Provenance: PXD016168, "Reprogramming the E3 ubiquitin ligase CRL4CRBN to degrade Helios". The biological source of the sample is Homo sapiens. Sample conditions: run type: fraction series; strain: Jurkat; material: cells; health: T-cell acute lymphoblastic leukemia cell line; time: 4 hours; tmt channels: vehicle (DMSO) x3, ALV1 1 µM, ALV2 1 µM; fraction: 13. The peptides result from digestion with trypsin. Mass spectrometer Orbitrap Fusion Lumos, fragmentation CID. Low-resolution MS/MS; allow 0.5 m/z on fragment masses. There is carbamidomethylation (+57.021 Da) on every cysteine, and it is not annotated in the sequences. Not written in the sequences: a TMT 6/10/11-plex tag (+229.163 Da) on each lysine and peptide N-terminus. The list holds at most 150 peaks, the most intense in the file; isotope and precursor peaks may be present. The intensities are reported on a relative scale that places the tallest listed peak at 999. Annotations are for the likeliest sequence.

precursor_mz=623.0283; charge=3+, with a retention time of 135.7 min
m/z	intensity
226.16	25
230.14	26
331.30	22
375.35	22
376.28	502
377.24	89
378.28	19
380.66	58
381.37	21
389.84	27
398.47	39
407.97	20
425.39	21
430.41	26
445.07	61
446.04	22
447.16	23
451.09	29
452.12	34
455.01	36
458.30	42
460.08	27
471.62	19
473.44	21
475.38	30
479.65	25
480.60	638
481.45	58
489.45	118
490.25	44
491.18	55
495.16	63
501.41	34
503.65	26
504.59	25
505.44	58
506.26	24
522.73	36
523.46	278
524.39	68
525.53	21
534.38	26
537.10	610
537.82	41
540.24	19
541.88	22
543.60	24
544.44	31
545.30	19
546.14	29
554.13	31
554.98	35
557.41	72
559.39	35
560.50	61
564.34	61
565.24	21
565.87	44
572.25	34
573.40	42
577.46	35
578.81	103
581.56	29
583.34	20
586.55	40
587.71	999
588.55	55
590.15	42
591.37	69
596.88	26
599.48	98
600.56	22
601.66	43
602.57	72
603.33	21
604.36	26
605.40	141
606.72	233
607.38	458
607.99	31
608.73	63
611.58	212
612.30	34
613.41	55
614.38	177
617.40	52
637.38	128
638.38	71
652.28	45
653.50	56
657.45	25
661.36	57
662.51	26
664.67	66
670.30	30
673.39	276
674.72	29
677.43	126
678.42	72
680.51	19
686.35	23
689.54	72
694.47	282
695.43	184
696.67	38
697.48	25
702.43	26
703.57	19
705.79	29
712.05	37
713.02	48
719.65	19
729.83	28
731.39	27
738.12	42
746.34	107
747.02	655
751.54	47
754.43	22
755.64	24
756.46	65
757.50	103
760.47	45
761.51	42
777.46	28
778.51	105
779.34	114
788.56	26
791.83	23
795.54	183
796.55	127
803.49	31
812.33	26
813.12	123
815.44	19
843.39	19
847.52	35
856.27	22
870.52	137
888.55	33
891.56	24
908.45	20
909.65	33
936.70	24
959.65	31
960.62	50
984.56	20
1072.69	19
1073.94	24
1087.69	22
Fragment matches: y1 +K (376.28), y2 +F (523.46), y3 +N (637.38), y4 +G (694.47), y5 +T (795.54), b5 (661.36), b6 +V (760.47), b7 +Q (888.55), b8 +A (959.65), b8++ (480.60), b9 +I (1072.69), b9++ (537.10), b10++ +T (587.71), b13++ +GNF (746.34), y4-NH3 (677.43), y5-NH3 (778.51), b7-H2O (870.52), y1 isotope (377.24), y2 isotope (524.39), y3 isotope (638.38), b5 isotope (662.51), y4-NH3 isotope (678.42)
Possible peptides: {"SSSVAVQAITGNFK": "99%"}
Modified residues: only the fixed ones; Chemical formula: C77[13C]8H141N19[15N]2O25; Theoretical neutral mass: 1866.0617 Da; Mass error: +0.8 ppm; Intensity explained: 40%; Bond coverage: 9 of 13; Neutral mass: 1866.063 Da; Termini: one end was not made by the enzyme